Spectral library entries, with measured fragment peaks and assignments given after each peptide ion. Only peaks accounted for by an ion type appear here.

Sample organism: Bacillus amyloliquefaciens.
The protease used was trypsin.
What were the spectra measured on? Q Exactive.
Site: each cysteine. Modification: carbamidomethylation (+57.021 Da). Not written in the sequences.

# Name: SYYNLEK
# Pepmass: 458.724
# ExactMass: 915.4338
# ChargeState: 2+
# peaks
{102.06, 1} E immonium;
{129.10, 14} y1-18;
{130.09, 11} y1-17;
{136.08, 60} Y immonium;
{147.11, 15} y1;
{200.14, 2} int. NL-28;
{215.14, 2} int. LE-28;
{223.11, 100} a2;
{228.13, 4} int. NL;
{233.09, 2} b2-18;
{243.13, 2} int. LE;
{251.10, 5} b2;
{258.14, 11} y2-18;
{276.15, 11} y2;
{278.11, 24} int. YN;
{357.18, 1} int. NLE;
{389.24, 12} y3;
{391.20, 7} int. YNL;
{441.18, 1} int. YYN;
{503.28, 10} y4;
{520.24, 2} int. YNLE;
{666.35, 34} y5;
{829.41, 2} y6
Probability: 99%